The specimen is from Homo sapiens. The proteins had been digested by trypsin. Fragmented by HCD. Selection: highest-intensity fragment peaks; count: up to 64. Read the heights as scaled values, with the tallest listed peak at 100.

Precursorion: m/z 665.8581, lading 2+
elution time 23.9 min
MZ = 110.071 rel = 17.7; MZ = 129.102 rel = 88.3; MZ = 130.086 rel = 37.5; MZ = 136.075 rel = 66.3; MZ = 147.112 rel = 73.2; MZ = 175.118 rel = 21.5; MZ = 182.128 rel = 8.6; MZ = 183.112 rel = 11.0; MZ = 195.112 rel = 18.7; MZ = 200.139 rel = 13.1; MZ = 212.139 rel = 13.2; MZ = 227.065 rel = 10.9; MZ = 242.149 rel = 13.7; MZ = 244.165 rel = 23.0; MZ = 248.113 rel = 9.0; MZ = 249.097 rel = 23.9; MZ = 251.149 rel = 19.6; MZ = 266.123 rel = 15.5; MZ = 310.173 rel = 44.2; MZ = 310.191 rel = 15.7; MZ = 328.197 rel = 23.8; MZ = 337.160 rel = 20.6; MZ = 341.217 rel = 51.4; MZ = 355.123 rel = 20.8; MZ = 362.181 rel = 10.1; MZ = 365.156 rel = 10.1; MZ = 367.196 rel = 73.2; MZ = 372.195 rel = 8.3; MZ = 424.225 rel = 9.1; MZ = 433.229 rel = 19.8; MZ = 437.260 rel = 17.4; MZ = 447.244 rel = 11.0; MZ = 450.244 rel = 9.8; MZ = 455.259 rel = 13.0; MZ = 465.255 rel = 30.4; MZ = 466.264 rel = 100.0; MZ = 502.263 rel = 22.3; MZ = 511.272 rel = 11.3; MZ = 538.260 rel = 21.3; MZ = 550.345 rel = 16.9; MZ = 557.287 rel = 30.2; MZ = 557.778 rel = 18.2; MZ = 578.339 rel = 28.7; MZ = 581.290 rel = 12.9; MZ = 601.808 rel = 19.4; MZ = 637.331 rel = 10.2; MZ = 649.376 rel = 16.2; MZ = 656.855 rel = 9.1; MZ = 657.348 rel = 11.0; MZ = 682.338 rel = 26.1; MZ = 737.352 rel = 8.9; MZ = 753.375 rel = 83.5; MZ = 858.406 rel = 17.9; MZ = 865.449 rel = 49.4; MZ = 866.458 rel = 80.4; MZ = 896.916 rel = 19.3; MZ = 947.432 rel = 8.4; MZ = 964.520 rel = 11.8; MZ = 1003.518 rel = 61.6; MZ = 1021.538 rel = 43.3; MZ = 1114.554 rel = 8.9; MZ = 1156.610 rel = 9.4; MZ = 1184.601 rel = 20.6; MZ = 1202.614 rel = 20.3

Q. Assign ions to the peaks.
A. 466.264 is y4; 129.102 is y1-18; 753.375 is y7; 866.458 is y8; 147.112 is y1; 367.196 is y3; 136.075 is Y immonium; 1003.518 is y9; 865.449 is b8; 310.173 is y2; 1021.538 is b10; 130.086 is y1-17; 465.255 is b4; 557.287 is y10-18^2; 578.339 is b5; 682.338 is y6; 328.197 is b3; 502.263 is y9^2; 1184.601 is b11; 337.160 is internal-AQH; 1202.614 is y11; 433.229 is b8^2; 251.149 is internal-HL; 601.808 is y11^2; 557.778 is y10-17^2; 110.071 is H immonium; 437.260 is a4; 550.345 is a5; 649.376 is b6; 266.123 is internal-QH; 200.139 is b2; 581.290 is y5; 964.520 is b9; 511.272 is b10^2; 183.112 is b2-17; 657.348 is precursor-17^2; 447.244 is b4-18; 450.244 is internal-AQHL; 1156.610 is a11; 424.225 is b8-18^2; 656.855 is precursor-18^2; 1114.554 is y10-17; 182.128 is b2-18

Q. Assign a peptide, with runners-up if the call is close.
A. KAQHLATDVGYK
Assignment confidence: near certain, 99%

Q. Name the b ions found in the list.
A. b2, b3, b4, b5, b6, b8, b9, b10 and b11.

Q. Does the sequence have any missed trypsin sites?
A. missed=1; after K1.

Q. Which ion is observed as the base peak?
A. m/z 466.264 = y4; the last 4 residues (VGYK), charge 1+.